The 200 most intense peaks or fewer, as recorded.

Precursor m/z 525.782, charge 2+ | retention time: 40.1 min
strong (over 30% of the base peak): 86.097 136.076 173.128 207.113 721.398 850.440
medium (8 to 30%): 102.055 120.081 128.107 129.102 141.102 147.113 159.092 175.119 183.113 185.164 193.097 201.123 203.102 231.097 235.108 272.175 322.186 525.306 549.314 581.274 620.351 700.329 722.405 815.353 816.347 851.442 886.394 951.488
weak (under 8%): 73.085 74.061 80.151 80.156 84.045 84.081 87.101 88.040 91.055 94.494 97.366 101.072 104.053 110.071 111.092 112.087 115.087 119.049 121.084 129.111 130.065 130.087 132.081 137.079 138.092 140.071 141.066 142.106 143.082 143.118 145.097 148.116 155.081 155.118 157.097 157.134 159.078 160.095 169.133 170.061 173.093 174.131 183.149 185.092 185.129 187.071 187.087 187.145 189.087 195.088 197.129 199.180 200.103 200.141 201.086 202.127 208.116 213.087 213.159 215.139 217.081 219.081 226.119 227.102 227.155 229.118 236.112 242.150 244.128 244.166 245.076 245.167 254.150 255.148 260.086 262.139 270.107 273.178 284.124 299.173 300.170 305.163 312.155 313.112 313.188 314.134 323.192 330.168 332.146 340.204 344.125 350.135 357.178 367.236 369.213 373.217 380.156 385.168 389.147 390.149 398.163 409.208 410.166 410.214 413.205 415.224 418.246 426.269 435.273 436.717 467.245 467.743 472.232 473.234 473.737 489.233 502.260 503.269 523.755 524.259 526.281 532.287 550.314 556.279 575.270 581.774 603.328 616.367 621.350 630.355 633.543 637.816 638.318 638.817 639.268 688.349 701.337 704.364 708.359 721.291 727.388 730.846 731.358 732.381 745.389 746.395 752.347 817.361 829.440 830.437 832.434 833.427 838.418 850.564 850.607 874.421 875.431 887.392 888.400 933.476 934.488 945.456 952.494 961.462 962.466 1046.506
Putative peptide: VTETANLFR
Confidence: 99%
Runners-up: none
Bonds covered: 8 of 8
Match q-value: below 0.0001
Species: Paracoccus denitrificans
Marked peaks: 175.119 y1 +R, 322.186 y2 +F, 435.273 y3 +L, 549.314 y4 +N, 620.351 y5 +A, 721.398 y6 +T, 850.440 y7 +E, 951.488 y8 +T, 201.123 b2 +VT, 330.168 b3 +E, 305.163 y2-NH3, 418.246 y3-NH3, 532.287 y4-NH3, 603.328 y5-NH3, 832.434 y7-H2O, 933.476 y8-H2O, 467.245 y8-H2O 2+, 183.113 b2-H2O, 312.155 b3-H2O, 413.205 b4-H2O, 173.128 a2, 145.097 int. TA-CO, 155.081 int. TA-H2O, 173.093 int. TA, 203.102 int. TE-CO, 213.087 int. TE-H2O, 231.097 int. TE, 299.173 int. ANL, 314.134 int. TET-H2O, 332.146 int. TET, 74.061 imm. T, 84.045 imm. E-H2O, 86.097 imm. L/I, 102.055 imm. E, 112.087 imm. R-NH3, 120.081 imm. F, 87.101 imm. L/I isotope, 121.084 imm. F isotope, 174.131 a2 isotope, 202.127 b2 isotope, 323.192 y2 isotope, 467.743 y8-H2O 2+ isotope, 550.314 y4 isotope, 621.350 y5 isotope, 722.405 y6 isotope, 851.442 y7 isotope, 934.488 y8-H2O isotope, 952.494 y8 isotope
Further peaks fit a co-eluting peptide: YADGSFFDK/2 at m/z 525.23, with 147.113 y1, 235.108 b2, 262.139 y2, 350.135 b3, 409.208 y3, 556.279 y4, 700.329 y6, 815.353 y7, 886.394 y8

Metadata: The material is from Paracoccus denitrificans SD1. Cell pellets lysed in detergent with heat and sonication, reduced (TCEP), alkylated (iodoacetamide), SP3 cleanup and tryptic digest, C18 desalting; nanoLC C18 reversed-phase, Orbitrap, data-independent acquisition. Experimental condition: material: cells. Cleavage enzyme: trypsin. Run on Orbitrap Exploris 480, fragmented with HCD.